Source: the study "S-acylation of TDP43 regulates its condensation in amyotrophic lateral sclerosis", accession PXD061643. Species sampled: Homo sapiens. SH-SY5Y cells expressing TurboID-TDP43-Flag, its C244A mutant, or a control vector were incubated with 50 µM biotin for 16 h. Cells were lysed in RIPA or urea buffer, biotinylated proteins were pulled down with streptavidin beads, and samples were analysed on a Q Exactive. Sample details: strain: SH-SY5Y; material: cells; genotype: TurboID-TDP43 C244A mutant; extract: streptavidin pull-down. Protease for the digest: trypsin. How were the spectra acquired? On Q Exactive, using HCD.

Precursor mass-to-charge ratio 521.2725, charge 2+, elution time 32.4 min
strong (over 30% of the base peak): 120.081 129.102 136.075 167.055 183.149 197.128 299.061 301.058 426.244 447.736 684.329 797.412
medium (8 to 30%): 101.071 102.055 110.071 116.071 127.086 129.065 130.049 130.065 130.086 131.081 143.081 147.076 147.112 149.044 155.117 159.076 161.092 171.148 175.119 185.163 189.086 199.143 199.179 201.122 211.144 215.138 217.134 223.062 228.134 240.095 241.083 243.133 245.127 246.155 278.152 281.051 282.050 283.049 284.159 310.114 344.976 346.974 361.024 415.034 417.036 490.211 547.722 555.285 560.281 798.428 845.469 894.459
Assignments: 102.055 (imm E), 120.081 (imm F), 175.119 (y1), 217.134 (a2), 245.127 (b2), 278.152 (y5^2), 426.244 (y4), 447.736 (y8^2), 555.285 (y5), 684.329 (y6), 797.412 (y7), 894.459 (y8)
ID: FPLEEPGPR (0.99)
PTMs: none | Monoisotopic mass: 1040.5291 Da | Precursor error: +1.3 ppm | Intensity explained: 25% | Protein match: Protein PRRC2A (PRRC2A, P48634) | Neutral mass: 1040.530 Da | Order not shown by the fragments: P6-P8